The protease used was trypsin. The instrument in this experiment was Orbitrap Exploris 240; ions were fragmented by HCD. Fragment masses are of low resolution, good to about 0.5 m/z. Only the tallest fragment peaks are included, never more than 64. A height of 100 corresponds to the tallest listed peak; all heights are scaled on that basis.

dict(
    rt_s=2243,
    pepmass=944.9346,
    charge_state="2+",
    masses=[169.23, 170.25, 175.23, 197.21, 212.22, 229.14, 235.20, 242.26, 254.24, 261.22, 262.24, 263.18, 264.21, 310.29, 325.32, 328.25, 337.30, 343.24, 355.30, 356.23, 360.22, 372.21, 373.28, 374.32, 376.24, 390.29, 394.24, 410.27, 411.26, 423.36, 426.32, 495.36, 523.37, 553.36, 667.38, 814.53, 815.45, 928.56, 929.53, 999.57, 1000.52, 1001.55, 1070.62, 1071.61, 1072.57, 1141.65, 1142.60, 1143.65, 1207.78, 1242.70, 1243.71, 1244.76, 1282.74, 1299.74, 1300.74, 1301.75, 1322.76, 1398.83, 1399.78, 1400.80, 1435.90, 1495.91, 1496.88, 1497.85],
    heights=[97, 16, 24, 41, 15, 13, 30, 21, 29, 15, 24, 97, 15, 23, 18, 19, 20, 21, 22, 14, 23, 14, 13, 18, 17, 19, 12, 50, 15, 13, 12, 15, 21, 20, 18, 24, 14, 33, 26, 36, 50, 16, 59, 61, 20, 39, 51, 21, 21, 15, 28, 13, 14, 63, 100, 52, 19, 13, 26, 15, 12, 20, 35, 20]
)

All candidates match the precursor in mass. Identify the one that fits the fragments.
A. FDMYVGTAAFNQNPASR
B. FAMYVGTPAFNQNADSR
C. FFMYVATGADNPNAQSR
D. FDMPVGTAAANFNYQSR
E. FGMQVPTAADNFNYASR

Final answer: D, FDMPVGTAAANFNYQSR. The b and y ion matches total 6 for A, 2 for B, 5 for C, 16 for D and 2 for E.

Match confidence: almost certain
Peaks accounted for:
175.23  y1
235.20  a2
262.24  y2
263.18  b2
372.21  y3-H2O
376.24  b3-H2O
390.29  y3
394.24  b3
553.36  y4
667.38  y5
814.53  y6
815.45  y6 iso1
928.56  y7
999.57  y8
1070.62  y9
1141.65  y10
1242.70  y11
1299.74  y12
1398.83  y13
1495.91  y14